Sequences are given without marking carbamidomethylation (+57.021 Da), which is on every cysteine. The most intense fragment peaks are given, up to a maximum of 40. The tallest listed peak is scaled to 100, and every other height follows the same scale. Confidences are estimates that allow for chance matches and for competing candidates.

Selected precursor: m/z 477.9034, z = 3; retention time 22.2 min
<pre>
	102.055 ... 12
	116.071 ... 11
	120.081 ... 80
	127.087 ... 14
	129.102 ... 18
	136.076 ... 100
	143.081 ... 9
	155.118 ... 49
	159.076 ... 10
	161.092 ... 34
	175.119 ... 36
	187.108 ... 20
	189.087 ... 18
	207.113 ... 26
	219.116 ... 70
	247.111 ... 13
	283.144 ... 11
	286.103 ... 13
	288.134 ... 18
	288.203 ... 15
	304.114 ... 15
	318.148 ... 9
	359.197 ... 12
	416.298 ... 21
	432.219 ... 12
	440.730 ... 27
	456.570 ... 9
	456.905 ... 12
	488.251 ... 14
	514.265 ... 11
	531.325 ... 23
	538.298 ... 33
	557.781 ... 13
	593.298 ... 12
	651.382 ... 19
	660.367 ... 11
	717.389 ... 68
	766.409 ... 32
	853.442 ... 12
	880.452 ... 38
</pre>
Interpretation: M[Oxidation]VASFYGEDKIR, 99%
Calculated monoisotopic mass: 1430.6864 Da
Precursor error: +1.4 ppm
From protein: Beta-lactamase domain protein (Cthe_1485, A3DFI5)
Order not fixed by the main ion series: M1-V2
Peak labels: 102.055 -> E immonium | 120.081 -> F immonium | 136.076 -> Y immonium | 159.076 -> internal AS | 175.119 -> y_1 | 219.116 -> a_2 | 247.111 -> b_2 | 288.203 -> y_2 | 318.148 -> b_3 | 359.197 -> y_6++ | 416.298 -> y_3 | 432.219 -> y_7-NH3++ | 440.730 -> y_7++ | 456.570 -> precursor-CH4SO+++ | 456.905 -> precursor-CH4SO+++ isotope | 488.251 -> b_5-CH4SO | 514.265 -> y_8++ | 531.325 -> y_4 | 557.781 -> y_9++ | 593.298 -> y_10++ | 660.367 -> y_5 | 717.389 -> y_6 | 880.452 -> y_7

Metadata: Experimental condition: organism: SEM1b microbial consortium (Ruminiclostridium thermocellum, Coprothermobacter proteolyticus, Methanothermobacter thermautotrophicus and others); material: cells from culture; medium: spruce cellulose medium; time: 23 h. The digest was prepared with trypsin. Spectra were recorded on Q Exactive using HCD fragmentation.